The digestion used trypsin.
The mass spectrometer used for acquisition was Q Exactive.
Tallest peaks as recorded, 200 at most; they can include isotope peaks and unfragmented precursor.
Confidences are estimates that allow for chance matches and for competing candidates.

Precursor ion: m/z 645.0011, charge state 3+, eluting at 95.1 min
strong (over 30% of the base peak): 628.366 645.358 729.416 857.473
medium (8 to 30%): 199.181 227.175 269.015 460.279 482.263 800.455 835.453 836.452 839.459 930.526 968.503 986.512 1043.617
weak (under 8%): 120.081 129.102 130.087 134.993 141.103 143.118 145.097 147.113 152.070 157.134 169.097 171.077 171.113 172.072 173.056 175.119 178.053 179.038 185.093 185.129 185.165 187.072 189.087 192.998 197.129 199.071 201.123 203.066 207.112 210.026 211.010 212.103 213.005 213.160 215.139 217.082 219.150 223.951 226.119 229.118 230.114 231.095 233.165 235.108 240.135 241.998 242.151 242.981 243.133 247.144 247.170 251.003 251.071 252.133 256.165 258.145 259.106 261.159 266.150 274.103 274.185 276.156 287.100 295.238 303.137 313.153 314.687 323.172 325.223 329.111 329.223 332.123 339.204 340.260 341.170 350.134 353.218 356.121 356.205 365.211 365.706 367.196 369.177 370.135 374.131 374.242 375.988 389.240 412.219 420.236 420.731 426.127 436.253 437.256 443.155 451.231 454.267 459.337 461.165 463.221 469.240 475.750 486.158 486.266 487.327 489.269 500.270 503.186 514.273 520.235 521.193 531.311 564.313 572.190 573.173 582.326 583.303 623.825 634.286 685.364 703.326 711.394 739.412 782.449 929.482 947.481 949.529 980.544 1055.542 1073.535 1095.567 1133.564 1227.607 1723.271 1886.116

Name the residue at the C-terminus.
Lysine, symbol K.

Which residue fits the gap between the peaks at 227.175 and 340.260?
The observed gap, 113.085, agrees with the residue mass of leucine or isoleucine (L/I), 113.084.

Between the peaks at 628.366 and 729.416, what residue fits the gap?
The step is 101.050; threonine (T) has residue mass 101.048 and matches it.

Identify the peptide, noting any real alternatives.
LLLFSDGNSQ(deam)GATPAAIEK (high, 99%)

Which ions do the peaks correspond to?
120.081 [imm. F] | 129.102 [y(1)-H2O] | 130.087 [y(1)-NH3] | 141.103 [PA-CO internal] | 147.113 [y(1)] | 157.134 [AI-CO internal] | 169.097 [PA internal] | 172.072 [GN internal] | 173.056 [DG internal] | 185.129 [AI internal] | 187.072 [Q(deam)G internal] | 189.087 [SQ(deam)-CO internal] | 199.071 [SQ(deam)-H2O internal] | 199.181 [a(2)] | 203.066 [SD internal] | 207.112 [FS-CO internal] | 212.103 [GAT-H2O internal] | 215.139 [IE-CO internal] | 217.082 [SQ(deam) internal] | 227.175 [b(2)] | 230.114 [GAT internal] | 233.165 [LF-CO internal] | 235.108 [FS internal] | 240.135 [PAA internal] | 243.133 [IE internal] | 256.165 [AAI internal] | 258.145 [y(2)-H2O] | 259.106 [GNS internal] | 261.159 [LF internal] | 274.103 [SQ(deam)G internal] | 276.156 [y(2)] | 287.100 [DGN internal] | 314.687 [y(6)^2] | 332.123 [FSD-H2O internal] | 340.260 [b(3)] | 350.134 [FSD internal] | 353.218 [PAAI internal] | 356.205 [y(7)-H2O^2] | 365.211 [y(7)^2] | 374.131 [SDGN internal] | 374.242 [LLF internal] | 389.240 [y(3)] | 420.236 [y(9)-H2O^2] | 420.731 [y(9)-NH3^2] | 459.337 [a(4)] | 460.279 [y(4)] | 463.221 [LFSD internal] | 482.263 [PAAIE internal] | 487.327 [b(4)] | 531.311 [y(5)] | 628.366 [y(6)] | 711.394 [y(7)-H2O] | 729.416 [y(7)] | 782.449 [y(8)-H2O] | 800.455 [y(8)] | 839.459 [y(9)-H2O] | 857.473 [y(9)] | 929.482 [b(9)-H2O] | 947.481 [b(9)] | 968.503 [y(10)-H2O] | 986.512 [y(10)] | 1055.542 [y(11)-H2O] | 1073.535 [y(11)]

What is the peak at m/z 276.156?
m/z: 276.156 | Ion: y(2) | Description: the last 2 residues (EK), charge 1+

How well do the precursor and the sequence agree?
theoretical_mz=645.0020; error=-1.3 ppm.

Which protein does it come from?
Collagen alpha-1(VI) chain (COL6A1, P12109), residues 939 to 957.

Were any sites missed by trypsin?
None were missed.